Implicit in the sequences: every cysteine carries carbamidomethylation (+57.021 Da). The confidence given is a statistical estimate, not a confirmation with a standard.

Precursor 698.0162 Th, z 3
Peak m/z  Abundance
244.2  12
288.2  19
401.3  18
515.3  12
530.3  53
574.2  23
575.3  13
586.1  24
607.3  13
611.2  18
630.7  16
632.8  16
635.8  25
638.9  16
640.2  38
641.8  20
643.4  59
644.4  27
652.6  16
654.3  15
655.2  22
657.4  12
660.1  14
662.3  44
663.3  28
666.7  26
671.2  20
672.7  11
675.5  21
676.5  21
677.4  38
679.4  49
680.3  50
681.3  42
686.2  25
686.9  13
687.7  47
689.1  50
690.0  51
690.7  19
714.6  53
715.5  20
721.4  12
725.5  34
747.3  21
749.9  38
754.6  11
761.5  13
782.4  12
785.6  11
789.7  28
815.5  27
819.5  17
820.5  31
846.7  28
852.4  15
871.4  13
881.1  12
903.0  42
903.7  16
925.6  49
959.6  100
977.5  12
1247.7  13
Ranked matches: {"DQAEAWLYDTNAALELIR": 0.99}
PTMs: none | Monoisotopic mass: 2091.0273 Da | Mass error: -0.2 ppm | Share of listed intensity explained: 38% | Bonds covered: 11 of 17 | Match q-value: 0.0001 | Stretches of unproven order: D1-Q2, A3-A5, W6-L7, D9-N11
Labelled peaks: b2+ = 244.2 | y2+ = 288.2 | y3+ = 401.3 | b5+ = 515.3 | y4+ = 530.3 | y11++ = 640.2 | y5+ = 643.4 | y5+ iso1 = 644.4 | b11++ = 654.3 | b12++ = 690.0 | y6+ = 714.6 | y6+ iso1 = 715.5 | b13++ = 725.5 | y7+ = 785.6 | y13++ = 789.7 | b15++ = 846.7 | b16++ = 903.0 | b17++ = 959.6 | b8+ = 977.5

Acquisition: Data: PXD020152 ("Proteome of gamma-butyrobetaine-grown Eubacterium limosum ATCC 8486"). The sample was obtained from Eubacterium limosum. Digestion enzyme: trypsin. Instrument = Orbitrap Fusion. Fragment masses are of low resolution, good to about 0.5 m/z.